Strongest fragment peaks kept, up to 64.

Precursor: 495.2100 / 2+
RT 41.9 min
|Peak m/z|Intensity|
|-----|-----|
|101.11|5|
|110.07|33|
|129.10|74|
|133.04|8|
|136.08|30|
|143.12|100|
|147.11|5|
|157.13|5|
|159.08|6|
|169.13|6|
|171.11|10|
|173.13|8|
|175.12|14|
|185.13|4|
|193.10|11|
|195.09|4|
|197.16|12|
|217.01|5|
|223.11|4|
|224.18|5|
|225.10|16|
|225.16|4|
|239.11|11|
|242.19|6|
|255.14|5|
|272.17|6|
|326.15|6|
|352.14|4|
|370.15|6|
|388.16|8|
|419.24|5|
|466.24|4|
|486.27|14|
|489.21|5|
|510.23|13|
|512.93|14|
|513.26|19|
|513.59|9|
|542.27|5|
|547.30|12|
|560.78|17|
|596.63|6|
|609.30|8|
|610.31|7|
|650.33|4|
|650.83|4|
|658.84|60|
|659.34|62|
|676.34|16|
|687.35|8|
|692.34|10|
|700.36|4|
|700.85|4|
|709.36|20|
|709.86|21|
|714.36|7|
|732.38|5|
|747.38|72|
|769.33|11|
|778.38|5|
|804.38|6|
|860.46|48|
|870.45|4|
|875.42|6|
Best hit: GYC(cam)VYGDR
Match confidence: high
Elemental formula: C42H60N12O14S | Protein match: E3 ubiquitin-protein ligase makorin-1 (Mkrn1, Q9QXP6) | Residues: 96-103 | Species: Mus musculus
Fragment annotation: 133.04 [imm. C(cam)]; 136.08 [imm. Y]; 175.12 [y(1)+]; 193.10 [a(2)+]; 510.23 [y(4)+]; 609.30 [y(5)+]; 769.33 [y(6)+]
Probable co-eluting peptide: KLAEQFPR, 2+, precursor 494.78. Ions: 242.19 [b(2)+]; 272.17 [y(2)+]; 419.24 [y(3)+]; 547.30 [y(4)+]; 676.34 [y(5)+]; 747.38 [y(6)+]; 860.46 [y(7)+]

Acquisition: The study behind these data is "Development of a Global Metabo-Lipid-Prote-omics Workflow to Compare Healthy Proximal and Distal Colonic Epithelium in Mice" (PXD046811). Sample origin: Mus musculus. Conditions of this sample: genotype: wild type; health: healthy. Peptides were produced with trypsin as the protease. Instrument = Q Exactive HF-X; fragmentation = HCD.